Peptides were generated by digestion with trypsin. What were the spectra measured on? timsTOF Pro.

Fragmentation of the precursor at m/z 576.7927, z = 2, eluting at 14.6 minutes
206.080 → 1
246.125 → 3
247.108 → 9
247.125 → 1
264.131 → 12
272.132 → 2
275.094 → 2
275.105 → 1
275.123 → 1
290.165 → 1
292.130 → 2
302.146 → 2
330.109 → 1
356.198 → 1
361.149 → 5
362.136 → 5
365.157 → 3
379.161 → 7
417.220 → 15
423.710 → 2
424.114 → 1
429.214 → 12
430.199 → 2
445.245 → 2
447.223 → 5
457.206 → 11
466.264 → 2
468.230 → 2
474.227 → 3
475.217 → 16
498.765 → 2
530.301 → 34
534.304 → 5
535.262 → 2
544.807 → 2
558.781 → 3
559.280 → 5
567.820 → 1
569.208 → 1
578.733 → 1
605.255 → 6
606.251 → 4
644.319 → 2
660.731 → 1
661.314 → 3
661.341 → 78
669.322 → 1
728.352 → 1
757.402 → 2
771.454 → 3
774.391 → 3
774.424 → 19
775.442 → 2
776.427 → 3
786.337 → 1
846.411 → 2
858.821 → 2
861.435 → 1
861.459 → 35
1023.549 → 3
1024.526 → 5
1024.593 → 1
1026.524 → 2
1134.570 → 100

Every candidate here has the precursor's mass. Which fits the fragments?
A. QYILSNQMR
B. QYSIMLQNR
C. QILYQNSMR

Chosen: B (QYSIMLQNR). Series b and y, matched ions: 3 for A, 8 for B and 1 for C.

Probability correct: 0.99
Identified fragments: 661.341 y5; 861.459 y7; 530.301 y4; 774.424 y6; 475.217 b4-NH3; 417.220 y3; 264.131 a2; 379.161 b3; 361.149 b3-H2O; 1024.526 y8; 362.136 b3-NH3; 606.251 b5-NH3; 474.227 b4-H2O; 846.411 b7-H2O; 445.245 internal-SIML; 272.132 y2-NH3; 757.402 y6-NH3; 292.130 b2; 644.319 y5-NH3; 275.105 b2-NH3